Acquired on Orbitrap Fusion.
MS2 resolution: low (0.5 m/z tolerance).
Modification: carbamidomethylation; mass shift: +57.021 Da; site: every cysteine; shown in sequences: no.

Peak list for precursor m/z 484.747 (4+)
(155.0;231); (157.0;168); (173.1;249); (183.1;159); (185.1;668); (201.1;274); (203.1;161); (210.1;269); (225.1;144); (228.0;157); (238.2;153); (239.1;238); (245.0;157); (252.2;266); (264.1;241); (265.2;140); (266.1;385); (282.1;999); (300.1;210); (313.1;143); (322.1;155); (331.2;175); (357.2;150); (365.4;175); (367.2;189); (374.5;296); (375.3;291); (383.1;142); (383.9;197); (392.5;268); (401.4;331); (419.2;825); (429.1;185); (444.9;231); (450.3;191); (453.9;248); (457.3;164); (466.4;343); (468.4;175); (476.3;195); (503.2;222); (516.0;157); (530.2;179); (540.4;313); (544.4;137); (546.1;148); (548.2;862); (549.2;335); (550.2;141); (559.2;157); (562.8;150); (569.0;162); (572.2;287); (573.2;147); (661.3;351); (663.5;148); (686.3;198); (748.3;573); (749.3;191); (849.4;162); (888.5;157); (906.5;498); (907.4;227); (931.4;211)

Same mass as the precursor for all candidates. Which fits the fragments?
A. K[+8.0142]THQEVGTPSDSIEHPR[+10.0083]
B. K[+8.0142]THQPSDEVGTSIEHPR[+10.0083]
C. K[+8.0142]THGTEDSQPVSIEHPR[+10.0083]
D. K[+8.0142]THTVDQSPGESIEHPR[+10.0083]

K[+8.0142]THQPSDEVGTSIEHPR[+10.0083] (B).

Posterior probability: 99%
Explained peaks: [(185.1, "y1 +R[+10.0083]"), (282.1, "y2 +P"), (419.2, "y3 +H"), (548.2, "y4 +E"), (661.3, "y5 +I"), (331.2, "y5++"), (748.3, "y6 +S"), (849.4, "y7 +T"), (906.5, "y8 +G"), (453.9, "y8++"), (238.2, "b2 +K[+8.0142]T"), (252.2, "b4++ +HQ"), (931.4, "b8"), (466.4, "b8++"), (544.4, "b10++ +VG"), (264.1, "y2-H2O"), (530.2, "y4-H2O"), (357.2, "b3-H2O"), (457.3, "b8-H2O++"), (210.1, "y3++ or a2"), (503.2, "b4 or y9++"), (549.2, "y4 13C"), (749.3, "y6 13C"), (907.4, "y8 13C")]